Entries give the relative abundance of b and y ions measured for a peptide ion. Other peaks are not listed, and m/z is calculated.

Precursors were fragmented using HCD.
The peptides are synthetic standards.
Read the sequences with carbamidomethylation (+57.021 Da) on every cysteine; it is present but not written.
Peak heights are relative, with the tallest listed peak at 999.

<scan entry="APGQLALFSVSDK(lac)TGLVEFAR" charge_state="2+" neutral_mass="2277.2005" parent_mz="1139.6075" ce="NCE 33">
<mz>169.097 175.119 226.119 246.156 354.177 393.224 467.261 522.267 538.298 604.320 621.336 651.382 734.420 791.441 798.451 892.489 1092.605 1207.632 1294.664 1393.732 1480.764 1627.833 1740.917 1811.954 1925.038</mz>
<abundance>234 367 164 165 851 403 974 389 504 73 170 241 44 298 91 244 784 266 990 384 999 780 330 287 68</abundance>
<ion>"b(2)" "y(1)" "b(3)" "y(2)" "b(4)" "y(3)" "b(5)" "y(4)" "b(6)" "y(10)++" "y(5)" "b(7)" "y(6)" "y(7)" "b(8)" "y(8)" "y(9)" "y(10)" "y(11)" "y(12)" "y(13)" "y(14)" "y(15)" "y(16)" "y(17)"</ion>
</scan>

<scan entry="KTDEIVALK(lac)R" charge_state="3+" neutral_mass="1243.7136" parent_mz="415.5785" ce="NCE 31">
<mz>173.092 175.119 188.121 230.150 237.613 244.663 280.182 294.155 329.716 343.690 345.177 375.235 379.208 435.750 474.219 488.319 508.293 558.817 559.356 587.304 658.425 686.372 757.409 771.509 870.493 1015.578</mz>
<abundance>9 184 2 31 2 67 70 17 21 13 44 294 14 2 258 502 6 6 999 572 257 127 46 2 3 1</abundance>
<ion>"b(3)++" "y(1)" "y(2)++" "b(2)" "b(4)++" "y(3)++" "y(4)++" "b(5)++" "y(5)++" "b(6)++" "b(3)" "y(2)" "b(7)++" "b(8)++" "b(4)" "y(3)" "y(8)++" "y(9)++" "y(4)" "b(5)" "y(5)" "b(6)" "b(7)" "y(6)" "b(8)" "y(8)"</ion>
</scan>

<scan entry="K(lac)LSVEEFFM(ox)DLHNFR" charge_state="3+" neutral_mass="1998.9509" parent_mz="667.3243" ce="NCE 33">
<mz>175.119 201.123 314.207 322.187 401.204 401.239 436.230 548.256 573.289 621.790 686.311 686.373 750.832 801.400 843.883 948.436 1095.504 1242.572</mz>
<abundance>884 439 906 392 184 579 699 237 999 272 311 651 380 699 435 576 579 389</abundance>
<ion>"y(1)" "b(3)++" "b(2)" "y(2)" "y(6)++" "b(3)" "y(3)" "y(8)++" "y(4)" "y(9)++" "y(10)++" "y(5)" "y(11)++" "y(6)" "y(13)++" "y(7)" "y(8)" "y(9)"</ion>
</scan>